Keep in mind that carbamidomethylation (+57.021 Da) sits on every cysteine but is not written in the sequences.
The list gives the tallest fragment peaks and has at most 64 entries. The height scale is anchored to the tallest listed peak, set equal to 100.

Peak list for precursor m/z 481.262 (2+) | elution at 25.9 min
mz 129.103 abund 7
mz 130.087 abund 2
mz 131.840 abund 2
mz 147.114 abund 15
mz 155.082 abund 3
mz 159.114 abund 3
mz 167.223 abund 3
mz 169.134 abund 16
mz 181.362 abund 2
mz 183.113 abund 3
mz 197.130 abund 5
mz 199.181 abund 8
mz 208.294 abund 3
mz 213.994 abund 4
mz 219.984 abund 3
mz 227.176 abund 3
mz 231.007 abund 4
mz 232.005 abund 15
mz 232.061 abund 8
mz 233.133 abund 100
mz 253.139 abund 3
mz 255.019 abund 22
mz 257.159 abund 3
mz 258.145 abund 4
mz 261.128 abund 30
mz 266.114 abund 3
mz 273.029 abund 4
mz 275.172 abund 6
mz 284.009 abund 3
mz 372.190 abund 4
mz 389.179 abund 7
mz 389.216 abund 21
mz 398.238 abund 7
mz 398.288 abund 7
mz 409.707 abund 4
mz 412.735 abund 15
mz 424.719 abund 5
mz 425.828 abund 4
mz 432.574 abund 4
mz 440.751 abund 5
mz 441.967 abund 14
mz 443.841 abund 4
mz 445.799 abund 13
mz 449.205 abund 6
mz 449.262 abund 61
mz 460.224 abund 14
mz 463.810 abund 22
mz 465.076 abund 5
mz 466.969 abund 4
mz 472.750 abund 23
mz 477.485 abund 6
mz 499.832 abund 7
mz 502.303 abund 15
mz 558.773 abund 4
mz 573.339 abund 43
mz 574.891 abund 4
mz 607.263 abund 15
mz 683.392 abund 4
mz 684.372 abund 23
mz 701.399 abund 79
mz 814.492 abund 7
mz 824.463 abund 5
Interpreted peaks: y1 (147.11), y2 (275.17), y3 (389.22), y4 (502.30), y5 (573.34), y6 (701.40), y7 (814.49), b2 (261.13), b4 (460.22), y1-H2O (129.10), y1-NH3 (130.09), y2-NH3 (258.15), y3-NH3 (372.19), y6-NH3 (684.37), b2-CH4SO (197.13), a2 (233.13), precursor-CH4SO++ (449.26), precursor-NH3++ (472.75)
Match: M[+15.9949]IQALNQK
Reliability: 0.99
Next best: nothing close
Calculated monoisotopic mass: 960.5063 Da
Intensity explained: 61%
Bond coverage: 7 of 7
Protein match: Rho-related BTB domain-containing protein 3 (RHOBTB3, O94955)
Position in protein: 195-202
Protein's organism: Homo sapiens
Measured neutral mass: 960.509 Da
Residues the ladder does not order: none

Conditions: The sample was obtained from Homo sapiens. The fragments were produced by HCD.